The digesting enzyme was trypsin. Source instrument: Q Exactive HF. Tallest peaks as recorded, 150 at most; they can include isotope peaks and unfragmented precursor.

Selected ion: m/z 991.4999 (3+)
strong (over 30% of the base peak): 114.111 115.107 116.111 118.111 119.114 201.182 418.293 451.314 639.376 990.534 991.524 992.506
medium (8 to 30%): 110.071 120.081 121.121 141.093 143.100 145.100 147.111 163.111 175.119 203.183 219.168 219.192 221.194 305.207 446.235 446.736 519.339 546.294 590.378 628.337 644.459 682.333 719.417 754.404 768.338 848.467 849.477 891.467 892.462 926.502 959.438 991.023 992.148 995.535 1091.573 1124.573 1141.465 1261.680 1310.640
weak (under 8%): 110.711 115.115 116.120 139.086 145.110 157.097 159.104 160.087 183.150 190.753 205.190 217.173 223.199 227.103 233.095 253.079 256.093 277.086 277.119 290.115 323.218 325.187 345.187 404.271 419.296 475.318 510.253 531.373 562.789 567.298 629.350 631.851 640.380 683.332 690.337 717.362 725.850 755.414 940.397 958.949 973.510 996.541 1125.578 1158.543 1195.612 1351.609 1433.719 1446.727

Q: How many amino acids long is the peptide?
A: 23 residues long.

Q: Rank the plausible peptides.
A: [+304.2054]-LTAEEFEADSAAGDGLSIHN[+0.9840]GMK[+304.2054] (99%)

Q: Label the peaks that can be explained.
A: 116.11 is reporter, 114.11 is reporter, 418.29 is b1, 115.11 is reporter, 118.11 is reporter, 119.11 is reporter, 639.38 is y3, 451.31 is y1, 121.12 is reporter, 848.47 is b5, 754.40 is y4, 891.47 is y5, 110.07 is imm(H), 446.24 is y5++, 1124.57 is b7, 995.54 is b6, 446.74 is y5++ M+1, 719.42 is b4, 590.38 is b3, 1091.57 is y7, 1310.64 is b9, 546.29 is y7++, 519.34 is b2, 849.48 is b5 M+1, 1261.68 is y9, 419.30 is b1 M+1, 717.36 is y11++, 116.12 is reporter, 1195.61 is b8, 277.12 is int. EF, 1158.54 is b20-H2O++, 1125.58 is b7 M+1, 996.54 is b6 M+1, 640.38 is y3 M+1, 1433.72 is y11, 115.12 is reporter